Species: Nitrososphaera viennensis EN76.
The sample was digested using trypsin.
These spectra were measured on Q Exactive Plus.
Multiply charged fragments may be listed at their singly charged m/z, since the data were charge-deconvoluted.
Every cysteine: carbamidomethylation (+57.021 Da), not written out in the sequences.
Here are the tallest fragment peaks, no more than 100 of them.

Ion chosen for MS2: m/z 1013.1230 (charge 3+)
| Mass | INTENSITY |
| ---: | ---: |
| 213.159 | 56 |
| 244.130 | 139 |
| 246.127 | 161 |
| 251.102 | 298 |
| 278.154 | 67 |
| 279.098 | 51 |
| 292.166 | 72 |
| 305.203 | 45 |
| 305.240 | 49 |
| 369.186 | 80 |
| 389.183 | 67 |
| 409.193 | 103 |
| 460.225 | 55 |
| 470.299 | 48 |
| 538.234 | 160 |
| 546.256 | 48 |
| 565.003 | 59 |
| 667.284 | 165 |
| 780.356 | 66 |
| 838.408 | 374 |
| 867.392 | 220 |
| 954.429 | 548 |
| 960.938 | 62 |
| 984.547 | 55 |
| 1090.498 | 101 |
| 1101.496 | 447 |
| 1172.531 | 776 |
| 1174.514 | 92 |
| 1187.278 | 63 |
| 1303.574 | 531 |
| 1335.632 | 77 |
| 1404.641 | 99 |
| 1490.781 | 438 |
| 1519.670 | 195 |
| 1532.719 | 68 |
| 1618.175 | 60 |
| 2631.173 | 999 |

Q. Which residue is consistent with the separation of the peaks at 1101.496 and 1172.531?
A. Peak-to-peak difference 71.035; matches alanine (A), residue mass 71.037.

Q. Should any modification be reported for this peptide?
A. Modifications to report: none.

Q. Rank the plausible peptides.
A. DYKPDRPMSPFGQNTMAFSSIEEMMK
How sure: high

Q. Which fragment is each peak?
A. y2 = 278.154; y3 = 409.193; y4 = 538.234; y5 = 667.284; y6 = 780.356; y7 = 867.392; y8 = 954.429; y9 = 1101.496; y10 = 1172.531; y11 = 1303.574; y12 = 1404.641; y23 = 2631.173; b2 = 279.098; b9 = 1090.498; b3-H2O = 389.183; a2 = 251.102; int YK = 292.166; int PDR = 369.186

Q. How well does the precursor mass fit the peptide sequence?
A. Error in ppm: -0.6 (calculated m/z 1013.1236).

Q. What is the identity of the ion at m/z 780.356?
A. m/z 780.356 is due to y6, that is, the last 6 residues (IEEMMK), charge 1+.